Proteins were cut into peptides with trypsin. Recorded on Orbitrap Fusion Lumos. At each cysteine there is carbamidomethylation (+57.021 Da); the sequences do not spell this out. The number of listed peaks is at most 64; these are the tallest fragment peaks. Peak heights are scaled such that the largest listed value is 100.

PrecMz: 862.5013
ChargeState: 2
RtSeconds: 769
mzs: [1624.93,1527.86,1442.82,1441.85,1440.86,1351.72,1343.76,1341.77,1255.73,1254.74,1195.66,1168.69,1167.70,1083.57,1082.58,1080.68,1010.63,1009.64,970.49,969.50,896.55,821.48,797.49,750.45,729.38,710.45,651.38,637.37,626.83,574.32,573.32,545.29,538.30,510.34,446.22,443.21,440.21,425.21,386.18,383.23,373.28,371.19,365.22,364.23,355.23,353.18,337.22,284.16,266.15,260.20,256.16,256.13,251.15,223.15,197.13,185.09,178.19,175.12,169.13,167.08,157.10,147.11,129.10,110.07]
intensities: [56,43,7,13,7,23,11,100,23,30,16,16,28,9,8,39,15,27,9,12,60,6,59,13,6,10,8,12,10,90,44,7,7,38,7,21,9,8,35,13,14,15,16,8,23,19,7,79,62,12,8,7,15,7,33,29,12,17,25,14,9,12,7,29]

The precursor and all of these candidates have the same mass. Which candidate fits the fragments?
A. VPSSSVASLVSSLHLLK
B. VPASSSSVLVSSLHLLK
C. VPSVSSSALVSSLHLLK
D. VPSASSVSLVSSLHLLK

The answer is VPSVSSSALVSSLHLLK, option C.

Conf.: very strong
Assignments:
110.07: imm. H
129.10: y1-H2O
147.11: y1
157.10: PS-CO internal
167.08: PS-H2O internal
169.13: a2
185.09: PS internal
197.13: b2
223.15: LH-CO internal
251.15: LH internal
256.16: a3
260.20: y2
266.15: b3-H2O
284.16: b3
355.23: a4
364.23: LHL internal
365.22: b4-H2O
371.19: PSVS internal
373.28: y3
383.23: b4
425.21: SSLH internal
510.34: y4
710.45: y6
797.49: y7
896.55: y8
1009.64: y9
1080.68: y10
1083.57: b12-H2O
1167.70: y11
1254.74: y12
1341.77: y13
1351.72: b14
1440.86: y14
1527.86: y15
1624.93: y16